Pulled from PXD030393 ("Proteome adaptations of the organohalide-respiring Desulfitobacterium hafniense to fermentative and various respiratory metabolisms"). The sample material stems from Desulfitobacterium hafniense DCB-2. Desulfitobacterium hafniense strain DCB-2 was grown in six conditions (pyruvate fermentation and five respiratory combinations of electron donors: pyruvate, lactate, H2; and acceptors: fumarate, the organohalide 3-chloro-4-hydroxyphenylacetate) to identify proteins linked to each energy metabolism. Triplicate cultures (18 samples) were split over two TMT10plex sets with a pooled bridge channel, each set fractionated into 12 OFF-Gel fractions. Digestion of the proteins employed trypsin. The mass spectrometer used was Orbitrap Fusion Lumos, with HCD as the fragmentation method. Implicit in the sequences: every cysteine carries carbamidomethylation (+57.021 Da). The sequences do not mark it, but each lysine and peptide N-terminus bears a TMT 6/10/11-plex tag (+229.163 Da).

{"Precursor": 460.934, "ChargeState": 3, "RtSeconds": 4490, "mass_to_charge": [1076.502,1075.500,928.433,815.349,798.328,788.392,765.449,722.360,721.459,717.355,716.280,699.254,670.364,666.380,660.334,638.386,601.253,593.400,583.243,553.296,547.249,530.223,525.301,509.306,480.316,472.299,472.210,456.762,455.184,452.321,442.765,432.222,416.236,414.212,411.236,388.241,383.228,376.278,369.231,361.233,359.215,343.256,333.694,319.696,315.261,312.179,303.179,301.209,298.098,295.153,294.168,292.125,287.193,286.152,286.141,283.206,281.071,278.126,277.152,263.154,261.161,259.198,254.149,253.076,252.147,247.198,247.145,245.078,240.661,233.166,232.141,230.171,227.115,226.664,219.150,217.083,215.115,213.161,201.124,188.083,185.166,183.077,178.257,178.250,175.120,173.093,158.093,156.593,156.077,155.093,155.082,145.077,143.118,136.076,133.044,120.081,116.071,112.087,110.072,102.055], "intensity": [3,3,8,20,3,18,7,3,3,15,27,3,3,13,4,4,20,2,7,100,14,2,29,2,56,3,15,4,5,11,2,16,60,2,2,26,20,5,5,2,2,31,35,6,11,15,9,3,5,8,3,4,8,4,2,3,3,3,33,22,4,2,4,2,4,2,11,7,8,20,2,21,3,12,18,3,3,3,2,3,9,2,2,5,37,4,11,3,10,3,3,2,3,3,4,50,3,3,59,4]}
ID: LHIAGIDEAGR
Assignment confidence: 99%
Also possible: -
PTMs: only the fixed ones
Monoisotopic mass: 1379.7724 Da
Intensity explained: 31%
Bond coverage: 10 of 10
Protein match: Ribonuclease HII (rnhB, B8FRK8)
Protein's organism: Desulfitobacterium hafniense
Measured neutral mass: 1379.780 Da
Annotated peaks: 175.12 y1; 232.14 y2; 303.18 y3; 432.22 y4; 547.25 y5; 660.33 y6; 717.36 y7; 788.39 y8; 343.26 b1; 480.32 b2; 240.66 b2^2; 593.40 b3; 721.46 b5; 361.23 b5^2; 158.09 y1-NH3; 215.12 y2-NH3; 286.15 y3-NH3; 414.21 y4-H2O; 530.22 y5-NH3; 315.26 a1; 452.32 a2; 286.14 internal-GID; 102.06 Imm-E; 110.07 Imm-H; 112.09 Imm-R-NH3; 230.17 whole tag